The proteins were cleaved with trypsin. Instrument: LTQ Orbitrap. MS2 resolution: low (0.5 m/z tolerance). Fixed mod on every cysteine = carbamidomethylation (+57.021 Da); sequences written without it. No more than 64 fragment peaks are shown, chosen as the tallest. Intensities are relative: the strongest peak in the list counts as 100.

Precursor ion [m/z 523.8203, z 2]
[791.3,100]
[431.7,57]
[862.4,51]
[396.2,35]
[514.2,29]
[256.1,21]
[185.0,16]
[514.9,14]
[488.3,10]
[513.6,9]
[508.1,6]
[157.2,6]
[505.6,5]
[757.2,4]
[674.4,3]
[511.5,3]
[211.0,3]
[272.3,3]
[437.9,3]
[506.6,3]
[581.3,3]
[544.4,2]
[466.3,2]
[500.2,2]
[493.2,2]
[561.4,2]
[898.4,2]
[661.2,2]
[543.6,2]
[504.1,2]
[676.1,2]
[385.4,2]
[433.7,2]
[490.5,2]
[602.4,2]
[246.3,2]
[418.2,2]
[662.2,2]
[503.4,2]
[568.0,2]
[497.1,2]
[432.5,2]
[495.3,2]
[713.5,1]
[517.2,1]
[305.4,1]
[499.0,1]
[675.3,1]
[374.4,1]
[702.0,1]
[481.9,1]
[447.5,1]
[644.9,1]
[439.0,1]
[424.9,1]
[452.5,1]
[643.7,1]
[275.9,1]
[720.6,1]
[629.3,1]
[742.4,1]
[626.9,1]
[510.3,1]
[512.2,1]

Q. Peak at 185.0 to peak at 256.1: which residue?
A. The residue mass of alanine (A) is 71.0, which matches the gap of 71.1.

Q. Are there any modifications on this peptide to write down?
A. No.

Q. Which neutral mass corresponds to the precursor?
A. In daltons, 1045.626, from (m/z − 1.00728) × 2.

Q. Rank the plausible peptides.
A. ALAPIYLGTK (almost certain, 99%)

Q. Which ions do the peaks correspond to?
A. 791.3 (y7); 431.7 (y8++); 862.4 (y8); 396.2 (y7++); 256.1 (b3); 185.0 (b2); 514.9 (prec-H2O++); 488.3 (y9++); 157.2 (a2); 581.3 (y5); 466.3 (b5)

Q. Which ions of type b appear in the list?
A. b2, b3 and b5.